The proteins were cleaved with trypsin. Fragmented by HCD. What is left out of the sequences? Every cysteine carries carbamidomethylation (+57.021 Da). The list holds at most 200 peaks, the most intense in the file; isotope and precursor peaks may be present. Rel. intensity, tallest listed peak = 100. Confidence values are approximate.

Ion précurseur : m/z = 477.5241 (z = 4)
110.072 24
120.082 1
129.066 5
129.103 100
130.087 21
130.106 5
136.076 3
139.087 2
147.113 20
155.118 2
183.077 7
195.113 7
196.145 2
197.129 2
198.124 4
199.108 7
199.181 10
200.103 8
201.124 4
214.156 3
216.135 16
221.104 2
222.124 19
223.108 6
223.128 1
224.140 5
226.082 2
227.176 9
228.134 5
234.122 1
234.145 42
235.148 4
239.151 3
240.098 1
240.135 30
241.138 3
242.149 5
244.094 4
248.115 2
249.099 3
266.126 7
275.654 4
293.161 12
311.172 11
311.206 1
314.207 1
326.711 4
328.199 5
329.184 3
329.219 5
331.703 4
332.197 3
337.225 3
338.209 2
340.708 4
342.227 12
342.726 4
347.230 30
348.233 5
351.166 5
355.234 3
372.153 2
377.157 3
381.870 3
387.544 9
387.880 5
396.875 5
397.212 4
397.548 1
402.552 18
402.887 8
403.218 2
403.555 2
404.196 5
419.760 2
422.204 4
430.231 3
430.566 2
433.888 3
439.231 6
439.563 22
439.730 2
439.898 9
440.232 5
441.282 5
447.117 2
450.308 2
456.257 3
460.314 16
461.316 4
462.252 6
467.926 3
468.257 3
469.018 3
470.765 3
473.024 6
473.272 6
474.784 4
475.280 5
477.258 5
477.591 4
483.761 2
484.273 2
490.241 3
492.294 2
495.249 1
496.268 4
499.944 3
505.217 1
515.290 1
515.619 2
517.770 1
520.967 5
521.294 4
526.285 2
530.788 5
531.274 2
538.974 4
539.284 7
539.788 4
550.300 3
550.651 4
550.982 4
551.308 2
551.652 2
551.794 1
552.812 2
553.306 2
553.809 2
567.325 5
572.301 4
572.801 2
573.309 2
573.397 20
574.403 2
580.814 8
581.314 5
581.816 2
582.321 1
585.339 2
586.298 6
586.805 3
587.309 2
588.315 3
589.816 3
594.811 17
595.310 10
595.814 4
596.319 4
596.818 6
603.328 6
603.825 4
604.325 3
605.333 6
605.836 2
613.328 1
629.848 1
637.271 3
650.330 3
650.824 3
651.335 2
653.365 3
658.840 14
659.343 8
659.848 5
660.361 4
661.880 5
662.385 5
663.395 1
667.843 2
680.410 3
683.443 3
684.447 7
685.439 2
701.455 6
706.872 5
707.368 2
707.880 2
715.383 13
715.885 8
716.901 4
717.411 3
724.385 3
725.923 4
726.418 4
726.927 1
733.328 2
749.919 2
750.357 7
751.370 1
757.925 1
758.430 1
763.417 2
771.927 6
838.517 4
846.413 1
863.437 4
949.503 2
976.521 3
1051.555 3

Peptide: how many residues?
Length: 16 residues.

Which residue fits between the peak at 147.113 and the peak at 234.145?
Observed difference: 87.032. Matching residue: serine (S). Residue mass: 87.032.

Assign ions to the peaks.
147.11 is y1 | 234.15 is y2 | 347.23 is y3 | 460.31 is y4 | 573.40 is y5 | 701.46 is y6 | 838.52 is y7 | 419.76 is y7^2 | 605.33 is y10^2 | 661.88 is y11^2 | 725.92 is y12^2 | 550.65 is y14^3 | 329.18 is b3 | 585.34 is b5 | 667.84 is b11^2 | 724.39 is b12^2 | 129.10 is y1-H2O | 130.09 is y1-NH3 | 216.14 is y2-H2O | 329.22 is y3-H2O | 683.44 is y6-H2O | 342.23 is y6-H2O^2 | 474.78 is y8-H2O^2 | 475.28 is y8-NH3^2 | 596.82 is y10-NH3^2 | 653.37 is y11-NH3^2 | 240.14 is b2-H2O | 311.17 is b3-H2O | 439.23 is b4-H2O | 567.33 is b5-H2O | 680.41 is b6-H2O | 340.71 is b6-H2O^2 | 462.25 is b8-H2O^2 | 1051.56 is b9-H2O | 526.29 is b9-H2O^2 | 594.81 is b10-H2O^2 | 658.84 is b11-H2O^2 | 715.38 is b12-H2O^2 | 771.93 is b13-H2O^2 | 473.02 is precursor-H2O^4 | 473.27 is precursor-NH3^4 | 199.18 is internal LI-CO | 200.10 is internal AQ | 201.12 is internal LS | 214.16 is internal QL-CO | 226.08 is internal NE-H2O | 227.18 is internal LI | 228.13 is internal LN | 242.15 is internal QL | 244.09 is internal NE | 266.13 is internal QH | 314.21 is internal ILS | 328.20 is internal KAQ | 355.23 is internal QLI | 372.15 is internal NEQ | 441.28 is internal AQKL | 492.29 is internal HQLI | 110.07 is immonium H | 130.11 is y1-H2O M+1 | 235.15 is y2 M+1 | 241.14 is b2-H2O M+1 | 342.73 is y6-H2O^2 M+1 | 348.23 is y3 M+1 | 461.32 is y4 M+1 | 550.98 is y14^3 M+1 | 574.40 is y5 M+1 | 595.31 is b10-H2O^2 M+1 | 595.81 is b10-H2O^2 M+2 | 596.32 is b10-H2O^2 M+3 | 605.84 is y10^2 M+1 | 659.34 is b11-H2O^2 M+1 | 659.85 is b11-H2O^2 M+2 | 662.39 is y11^2 M+1 | 715.89 is b12-H2O^2 M+1

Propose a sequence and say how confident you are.
EKAQKLNEQHQLILSK
Conf.: confident